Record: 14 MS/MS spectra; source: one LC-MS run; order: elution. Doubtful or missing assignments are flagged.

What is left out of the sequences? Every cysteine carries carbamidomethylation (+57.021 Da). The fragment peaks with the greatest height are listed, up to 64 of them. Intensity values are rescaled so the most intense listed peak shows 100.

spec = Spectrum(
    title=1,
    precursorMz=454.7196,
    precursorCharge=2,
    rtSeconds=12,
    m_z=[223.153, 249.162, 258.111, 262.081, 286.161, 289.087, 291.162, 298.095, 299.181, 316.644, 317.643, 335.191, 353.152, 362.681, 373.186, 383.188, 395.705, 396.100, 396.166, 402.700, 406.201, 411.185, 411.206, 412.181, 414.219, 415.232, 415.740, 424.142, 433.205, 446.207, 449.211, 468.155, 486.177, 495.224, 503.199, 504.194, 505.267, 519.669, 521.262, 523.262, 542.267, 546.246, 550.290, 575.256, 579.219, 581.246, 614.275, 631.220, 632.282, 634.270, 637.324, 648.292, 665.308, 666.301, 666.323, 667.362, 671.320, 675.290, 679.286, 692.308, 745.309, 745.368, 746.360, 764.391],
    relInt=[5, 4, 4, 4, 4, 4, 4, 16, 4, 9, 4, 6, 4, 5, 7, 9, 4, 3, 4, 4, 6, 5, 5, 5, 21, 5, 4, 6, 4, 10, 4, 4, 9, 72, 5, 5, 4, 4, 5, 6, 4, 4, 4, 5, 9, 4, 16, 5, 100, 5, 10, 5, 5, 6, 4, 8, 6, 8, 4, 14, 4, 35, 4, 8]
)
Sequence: YLHCTSK
Confidence: likely, 80%
Peak annotations:
y5: 632.282
y4: 495.224
y6: 745.368
b3: 414.219
y5-H2O: 614.275
internal HC: 298.095
precursor-NH3++: 446.207
y5++: 316.644
internal HCTS: 486.177
b5: 675.290
y6++: 373.186
y3: 335.191
a2: 249.162

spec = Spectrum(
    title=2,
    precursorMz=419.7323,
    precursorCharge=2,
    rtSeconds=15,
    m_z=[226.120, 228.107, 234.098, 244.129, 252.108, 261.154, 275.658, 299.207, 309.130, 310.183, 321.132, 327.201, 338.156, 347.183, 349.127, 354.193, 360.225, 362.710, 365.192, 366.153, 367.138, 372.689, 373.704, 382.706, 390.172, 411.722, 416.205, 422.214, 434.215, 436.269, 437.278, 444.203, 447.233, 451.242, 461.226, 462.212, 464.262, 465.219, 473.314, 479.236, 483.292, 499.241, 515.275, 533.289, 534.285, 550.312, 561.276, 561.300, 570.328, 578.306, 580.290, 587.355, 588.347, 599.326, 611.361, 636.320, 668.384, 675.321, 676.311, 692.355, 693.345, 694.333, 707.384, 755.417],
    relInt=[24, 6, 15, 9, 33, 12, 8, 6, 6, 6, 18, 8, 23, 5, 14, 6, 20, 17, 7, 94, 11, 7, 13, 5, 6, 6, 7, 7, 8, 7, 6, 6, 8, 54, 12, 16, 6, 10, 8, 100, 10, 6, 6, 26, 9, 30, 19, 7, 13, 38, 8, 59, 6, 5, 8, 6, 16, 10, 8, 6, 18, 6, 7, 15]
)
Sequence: NHNIVNK
Confidence: very likely, 95%
Error: +5.2 ppm; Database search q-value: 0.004; Residues whose order the peaks leave open: none
Peak annotations:
b4: 479.236
b3: 366.153
y5: 587.355
a4: 451.242
b5: 578.306
b2: 252.108
a5: 550.312
a3: 338.156
y3: 360.225
b5-NH3: 561.276
y6++: 362.710
b4-NH3: 462.212
b2-H2O: 234.098
b3-NH3: 349.127
y5-NH3: 570.328
y2: 261.154
b4-H2O: 461.226
b6-NH3: 675.321
y2-NH3: 244.129
internal NIV: 327.201
y4: 473.314
y6-NH3: 707.384
internal HNI: 365.192
internal HNIV: 464.262
y6-NH3++: 354.193
b6: 692.355

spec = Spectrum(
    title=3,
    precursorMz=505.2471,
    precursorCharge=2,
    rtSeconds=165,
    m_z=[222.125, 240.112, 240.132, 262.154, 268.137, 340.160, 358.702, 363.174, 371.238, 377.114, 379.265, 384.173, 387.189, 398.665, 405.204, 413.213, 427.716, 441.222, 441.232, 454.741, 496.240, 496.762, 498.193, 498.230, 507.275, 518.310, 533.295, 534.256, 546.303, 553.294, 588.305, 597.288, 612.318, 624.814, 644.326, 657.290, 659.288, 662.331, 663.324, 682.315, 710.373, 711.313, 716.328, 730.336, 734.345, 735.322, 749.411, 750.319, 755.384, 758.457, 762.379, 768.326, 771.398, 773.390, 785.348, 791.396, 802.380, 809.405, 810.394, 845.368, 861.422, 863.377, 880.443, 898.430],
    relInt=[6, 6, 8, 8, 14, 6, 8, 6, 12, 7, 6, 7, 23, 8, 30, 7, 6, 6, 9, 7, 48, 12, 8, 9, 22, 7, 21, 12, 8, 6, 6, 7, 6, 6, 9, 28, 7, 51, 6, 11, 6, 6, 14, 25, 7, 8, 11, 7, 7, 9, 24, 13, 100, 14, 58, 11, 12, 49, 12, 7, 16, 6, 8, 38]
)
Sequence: EAFEKEEK
Confidence: near certain, 99%
Error: +3.2 ppm; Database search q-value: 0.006; Residues whose order the peaks leave open: none
Peak annotations:
y5: 662.331
y6: 809.405
precursor-H2O++: 496.240
y3: 405.204
y3-H2O: 387.189
y4: 533.295
b6-H2O: 716.328
internal FEKE: 534.256
y6-H2O: 791.396
y5-H2O: 644.326
y7: 880.443
b6: 734.345
b7-H2O: 845.368
b7: 863.377

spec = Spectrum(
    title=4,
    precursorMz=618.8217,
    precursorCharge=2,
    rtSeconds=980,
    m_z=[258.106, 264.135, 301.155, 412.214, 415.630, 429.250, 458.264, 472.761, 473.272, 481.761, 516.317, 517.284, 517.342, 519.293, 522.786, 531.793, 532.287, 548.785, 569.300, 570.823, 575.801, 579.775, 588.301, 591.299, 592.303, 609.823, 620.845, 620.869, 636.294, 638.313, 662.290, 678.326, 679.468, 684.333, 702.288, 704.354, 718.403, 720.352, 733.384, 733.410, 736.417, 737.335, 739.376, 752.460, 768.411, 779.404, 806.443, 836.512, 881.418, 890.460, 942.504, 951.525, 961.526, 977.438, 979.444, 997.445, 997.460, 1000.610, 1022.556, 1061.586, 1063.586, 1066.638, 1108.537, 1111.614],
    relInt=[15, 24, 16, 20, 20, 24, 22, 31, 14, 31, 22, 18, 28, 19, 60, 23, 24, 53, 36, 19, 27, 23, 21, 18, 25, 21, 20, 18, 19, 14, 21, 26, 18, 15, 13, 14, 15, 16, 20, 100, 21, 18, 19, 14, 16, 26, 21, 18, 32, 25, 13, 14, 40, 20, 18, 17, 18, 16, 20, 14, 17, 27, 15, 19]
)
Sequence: no reliable match

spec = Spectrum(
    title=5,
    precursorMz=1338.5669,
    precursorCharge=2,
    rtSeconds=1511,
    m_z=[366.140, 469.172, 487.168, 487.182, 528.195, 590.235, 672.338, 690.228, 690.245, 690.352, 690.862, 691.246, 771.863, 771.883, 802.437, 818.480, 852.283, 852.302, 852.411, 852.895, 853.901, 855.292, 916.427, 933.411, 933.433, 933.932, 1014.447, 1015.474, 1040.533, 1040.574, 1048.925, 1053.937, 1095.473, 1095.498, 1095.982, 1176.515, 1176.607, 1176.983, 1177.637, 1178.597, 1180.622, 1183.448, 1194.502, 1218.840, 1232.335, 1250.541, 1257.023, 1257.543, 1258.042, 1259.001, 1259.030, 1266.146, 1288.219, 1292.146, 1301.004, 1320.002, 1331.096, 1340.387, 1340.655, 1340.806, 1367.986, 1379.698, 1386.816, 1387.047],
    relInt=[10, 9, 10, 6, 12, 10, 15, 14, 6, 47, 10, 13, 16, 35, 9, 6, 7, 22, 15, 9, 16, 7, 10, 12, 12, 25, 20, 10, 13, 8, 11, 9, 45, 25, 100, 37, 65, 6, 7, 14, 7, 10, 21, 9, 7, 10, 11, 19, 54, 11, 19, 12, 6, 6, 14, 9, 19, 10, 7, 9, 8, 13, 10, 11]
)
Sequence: unknown

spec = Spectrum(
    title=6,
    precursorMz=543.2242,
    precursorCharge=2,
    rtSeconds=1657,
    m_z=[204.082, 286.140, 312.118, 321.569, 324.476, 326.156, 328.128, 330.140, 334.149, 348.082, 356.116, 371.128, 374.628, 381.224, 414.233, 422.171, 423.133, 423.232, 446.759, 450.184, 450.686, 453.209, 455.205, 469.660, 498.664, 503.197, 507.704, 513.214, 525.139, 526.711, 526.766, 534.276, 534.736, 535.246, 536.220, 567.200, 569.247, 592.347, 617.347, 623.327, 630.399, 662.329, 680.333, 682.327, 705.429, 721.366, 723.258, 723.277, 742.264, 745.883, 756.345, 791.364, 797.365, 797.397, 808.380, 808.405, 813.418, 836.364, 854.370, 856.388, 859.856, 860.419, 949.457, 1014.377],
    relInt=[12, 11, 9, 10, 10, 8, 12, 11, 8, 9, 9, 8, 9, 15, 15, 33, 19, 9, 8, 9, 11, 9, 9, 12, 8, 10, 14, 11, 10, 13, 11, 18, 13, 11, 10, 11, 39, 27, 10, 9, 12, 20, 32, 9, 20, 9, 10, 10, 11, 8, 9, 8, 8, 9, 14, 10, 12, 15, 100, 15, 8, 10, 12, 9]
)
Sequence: ACGDIFCDK
Confidence: near certain, 98%
Error: +1.9 ppm; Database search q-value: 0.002; Residues whose order the peaks leave open: C7-K9
Peak annotations:
y7: 854.370
y4: 569.247
y3: 422.171
internal FCD: 423.133
y7-H2O: 836.364
y8++: 507.704
a2: 204.082
internal GDI: 286.140
internal DIFC: 536.220
y5: 682.327
y6: 797.365

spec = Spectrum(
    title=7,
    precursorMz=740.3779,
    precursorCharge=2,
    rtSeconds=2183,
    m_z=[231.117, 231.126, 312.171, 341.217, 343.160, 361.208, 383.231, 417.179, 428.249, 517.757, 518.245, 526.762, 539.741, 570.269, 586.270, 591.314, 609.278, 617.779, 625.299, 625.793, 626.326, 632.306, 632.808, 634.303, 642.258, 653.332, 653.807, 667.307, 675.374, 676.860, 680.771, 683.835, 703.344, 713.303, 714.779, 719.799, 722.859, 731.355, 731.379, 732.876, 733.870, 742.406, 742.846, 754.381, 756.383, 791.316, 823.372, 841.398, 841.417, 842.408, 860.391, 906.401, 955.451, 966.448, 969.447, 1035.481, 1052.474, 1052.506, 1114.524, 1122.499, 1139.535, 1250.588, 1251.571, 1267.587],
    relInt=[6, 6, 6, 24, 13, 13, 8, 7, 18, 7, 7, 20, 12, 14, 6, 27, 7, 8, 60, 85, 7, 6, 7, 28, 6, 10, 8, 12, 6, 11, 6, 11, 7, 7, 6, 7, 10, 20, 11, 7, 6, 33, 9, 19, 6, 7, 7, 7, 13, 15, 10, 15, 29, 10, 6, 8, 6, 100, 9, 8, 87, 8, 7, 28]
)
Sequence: no confident match

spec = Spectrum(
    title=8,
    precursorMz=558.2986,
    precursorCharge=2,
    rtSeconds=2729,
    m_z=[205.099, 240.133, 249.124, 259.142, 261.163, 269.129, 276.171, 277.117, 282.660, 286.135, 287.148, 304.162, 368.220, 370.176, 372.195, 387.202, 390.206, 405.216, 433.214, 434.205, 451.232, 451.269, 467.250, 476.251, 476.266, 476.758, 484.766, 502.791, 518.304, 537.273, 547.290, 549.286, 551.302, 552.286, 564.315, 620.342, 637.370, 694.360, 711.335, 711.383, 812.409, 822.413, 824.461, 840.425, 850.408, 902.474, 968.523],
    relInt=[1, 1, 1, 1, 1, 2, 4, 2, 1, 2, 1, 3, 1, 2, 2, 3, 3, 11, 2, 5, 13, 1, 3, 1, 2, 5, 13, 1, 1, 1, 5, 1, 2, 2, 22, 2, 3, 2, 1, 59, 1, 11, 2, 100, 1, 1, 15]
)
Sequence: FKEFLFER
Confidence: very likely, 95%
Error: +1.4 ppm; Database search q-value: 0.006; Residues whose order the peaks leave open: E7-R8
Peak annotations:
y6: 840.425
y5: 711.383
y4: 564.315
y7: 968.523
y3: 451.232
y7++: 484.766
b3: 405.216
y6-H2O: 822.413
y4-NH3: 547.290
y3-NH3: 434.205
b2: 276.171
b3-H2O: 387.202
internal EFL: 390.206
y2: 304.162
b4: 552.286
y5-NH3: 694.360
internal EF: 277.117
y3-H2O: 433.214
b2-NH3: 259.142
internal EFLF: 537.273
internal EF-CO: 249.124
y4++: 282.660
y7-NH3++: 476.251
precursor-H2O++: 549.286

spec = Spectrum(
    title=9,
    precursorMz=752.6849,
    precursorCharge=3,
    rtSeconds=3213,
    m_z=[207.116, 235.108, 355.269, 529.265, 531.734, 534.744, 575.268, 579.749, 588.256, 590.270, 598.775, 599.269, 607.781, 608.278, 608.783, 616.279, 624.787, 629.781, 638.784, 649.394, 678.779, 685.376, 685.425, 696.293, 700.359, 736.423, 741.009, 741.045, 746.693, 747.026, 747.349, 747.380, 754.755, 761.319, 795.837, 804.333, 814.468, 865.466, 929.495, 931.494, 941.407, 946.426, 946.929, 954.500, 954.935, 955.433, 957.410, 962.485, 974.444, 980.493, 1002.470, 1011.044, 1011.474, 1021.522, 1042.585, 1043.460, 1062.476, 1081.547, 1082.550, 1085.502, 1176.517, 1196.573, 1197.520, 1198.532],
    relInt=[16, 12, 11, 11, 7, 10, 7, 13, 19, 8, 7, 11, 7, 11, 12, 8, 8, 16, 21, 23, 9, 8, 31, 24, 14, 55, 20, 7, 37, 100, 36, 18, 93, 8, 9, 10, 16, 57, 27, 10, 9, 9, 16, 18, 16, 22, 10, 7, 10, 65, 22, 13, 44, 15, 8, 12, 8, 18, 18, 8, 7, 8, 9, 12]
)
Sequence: no confident match

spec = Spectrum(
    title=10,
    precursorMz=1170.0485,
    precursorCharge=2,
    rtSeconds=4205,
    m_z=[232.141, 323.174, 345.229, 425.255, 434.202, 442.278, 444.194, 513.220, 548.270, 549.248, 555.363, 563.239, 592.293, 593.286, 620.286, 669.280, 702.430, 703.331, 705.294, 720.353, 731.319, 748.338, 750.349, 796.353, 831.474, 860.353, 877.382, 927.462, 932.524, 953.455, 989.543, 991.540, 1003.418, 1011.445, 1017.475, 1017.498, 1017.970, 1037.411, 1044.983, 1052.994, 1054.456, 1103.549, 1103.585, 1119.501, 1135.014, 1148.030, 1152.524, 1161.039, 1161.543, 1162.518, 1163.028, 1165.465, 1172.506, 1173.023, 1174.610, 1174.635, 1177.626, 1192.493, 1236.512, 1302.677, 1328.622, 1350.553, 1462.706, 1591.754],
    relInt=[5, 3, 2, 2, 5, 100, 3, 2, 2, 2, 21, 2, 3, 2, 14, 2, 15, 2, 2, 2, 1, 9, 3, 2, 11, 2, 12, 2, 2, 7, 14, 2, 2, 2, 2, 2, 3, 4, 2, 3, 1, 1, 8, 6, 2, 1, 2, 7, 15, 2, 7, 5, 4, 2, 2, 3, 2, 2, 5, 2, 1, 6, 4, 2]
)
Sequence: no confident match

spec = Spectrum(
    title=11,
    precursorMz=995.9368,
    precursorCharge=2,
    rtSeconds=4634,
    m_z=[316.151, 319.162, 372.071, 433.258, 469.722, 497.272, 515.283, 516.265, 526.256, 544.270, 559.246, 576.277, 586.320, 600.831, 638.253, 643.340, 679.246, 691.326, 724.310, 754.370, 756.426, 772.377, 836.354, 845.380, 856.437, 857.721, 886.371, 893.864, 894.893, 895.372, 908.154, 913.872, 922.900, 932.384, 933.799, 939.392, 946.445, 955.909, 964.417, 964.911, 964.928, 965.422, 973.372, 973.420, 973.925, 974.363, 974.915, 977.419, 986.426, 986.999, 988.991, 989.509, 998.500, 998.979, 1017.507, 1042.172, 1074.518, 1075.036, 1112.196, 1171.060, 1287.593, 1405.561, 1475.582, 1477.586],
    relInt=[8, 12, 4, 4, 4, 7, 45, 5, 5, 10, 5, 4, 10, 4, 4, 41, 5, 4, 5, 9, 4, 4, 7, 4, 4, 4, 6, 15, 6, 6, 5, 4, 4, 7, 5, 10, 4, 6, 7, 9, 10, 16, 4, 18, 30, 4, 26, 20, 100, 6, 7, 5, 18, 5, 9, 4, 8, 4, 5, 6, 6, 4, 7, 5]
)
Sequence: no reliable match

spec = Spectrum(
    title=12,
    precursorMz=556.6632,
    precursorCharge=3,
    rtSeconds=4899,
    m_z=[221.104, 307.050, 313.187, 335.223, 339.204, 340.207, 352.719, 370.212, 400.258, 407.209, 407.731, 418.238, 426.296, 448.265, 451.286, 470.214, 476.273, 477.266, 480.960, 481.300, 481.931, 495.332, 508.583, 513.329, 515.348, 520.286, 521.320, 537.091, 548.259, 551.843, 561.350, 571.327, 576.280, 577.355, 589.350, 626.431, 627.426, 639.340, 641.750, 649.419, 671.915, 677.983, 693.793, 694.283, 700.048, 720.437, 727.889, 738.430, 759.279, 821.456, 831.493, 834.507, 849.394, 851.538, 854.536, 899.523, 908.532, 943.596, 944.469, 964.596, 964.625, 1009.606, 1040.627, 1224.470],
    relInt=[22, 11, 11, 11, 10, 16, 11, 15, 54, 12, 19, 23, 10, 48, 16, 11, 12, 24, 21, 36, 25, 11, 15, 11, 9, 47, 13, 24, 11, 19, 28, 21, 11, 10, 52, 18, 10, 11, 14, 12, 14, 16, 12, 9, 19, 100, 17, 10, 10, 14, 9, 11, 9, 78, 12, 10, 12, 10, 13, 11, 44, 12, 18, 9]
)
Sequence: none found

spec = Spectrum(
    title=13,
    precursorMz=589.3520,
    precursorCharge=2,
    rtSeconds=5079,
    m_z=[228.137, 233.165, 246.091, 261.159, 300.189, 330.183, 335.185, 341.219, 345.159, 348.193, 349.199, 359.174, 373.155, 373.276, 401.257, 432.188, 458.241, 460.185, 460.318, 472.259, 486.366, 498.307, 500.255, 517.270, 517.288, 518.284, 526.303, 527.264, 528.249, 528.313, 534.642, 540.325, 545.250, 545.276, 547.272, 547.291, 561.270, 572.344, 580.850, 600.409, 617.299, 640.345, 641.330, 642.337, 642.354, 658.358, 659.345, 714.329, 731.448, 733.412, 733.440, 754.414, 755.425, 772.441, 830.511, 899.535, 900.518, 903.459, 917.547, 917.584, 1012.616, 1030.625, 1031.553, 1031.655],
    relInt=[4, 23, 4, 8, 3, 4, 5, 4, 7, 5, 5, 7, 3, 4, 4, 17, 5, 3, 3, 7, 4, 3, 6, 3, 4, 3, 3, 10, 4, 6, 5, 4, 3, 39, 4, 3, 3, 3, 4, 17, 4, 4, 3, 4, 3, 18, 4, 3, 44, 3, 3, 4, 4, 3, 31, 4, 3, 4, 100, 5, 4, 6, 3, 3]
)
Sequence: unknown

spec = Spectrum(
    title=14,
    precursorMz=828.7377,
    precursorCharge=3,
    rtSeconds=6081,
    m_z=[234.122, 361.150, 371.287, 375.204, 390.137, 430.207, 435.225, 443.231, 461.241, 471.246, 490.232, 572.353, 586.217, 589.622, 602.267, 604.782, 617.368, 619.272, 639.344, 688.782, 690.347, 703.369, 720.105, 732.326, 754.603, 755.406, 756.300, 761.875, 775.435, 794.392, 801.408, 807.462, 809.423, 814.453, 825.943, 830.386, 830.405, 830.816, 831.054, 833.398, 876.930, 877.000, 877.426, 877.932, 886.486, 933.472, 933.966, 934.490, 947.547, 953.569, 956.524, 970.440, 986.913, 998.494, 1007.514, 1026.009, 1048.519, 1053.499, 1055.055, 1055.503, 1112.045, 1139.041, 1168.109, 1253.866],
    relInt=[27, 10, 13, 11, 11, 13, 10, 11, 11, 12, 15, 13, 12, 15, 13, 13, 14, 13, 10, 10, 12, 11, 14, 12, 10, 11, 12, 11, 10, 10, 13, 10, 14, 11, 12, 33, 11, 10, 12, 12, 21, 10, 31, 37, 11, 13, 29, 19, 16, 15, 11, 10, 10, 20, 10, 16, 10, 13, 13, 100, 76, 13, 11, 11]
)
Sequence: NFLDEISYEIVDWLRDEEAK
Confidence: very likely, 90%
Error: +2.3 ppm; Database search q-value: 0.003; Residues whose order the peaks leave open: N1-F2, Y8-K20
Peak annotations:
y17++: 1055.503
y18++: 1112.045
y14++ 13C2: 877.932
y14++ 13C: 877.426
y15++ 13C: 933.966
a2: 234.122
y14++: 876.930
b4: 490.232
y15++: 933.472
b5: 619.272
internal LDEI: 471.246
y13++: 833.398
b3: 375.204

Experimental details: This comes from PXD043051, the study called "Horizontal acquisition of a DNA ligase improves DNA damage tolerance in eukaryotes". The sample was obtained from Adineta vaga. Recorded for this sample: material: whole animal soluble protein extract. Proteins were subjected to digestion with trypsin. Instrument for these spectra: timsTOF Pro.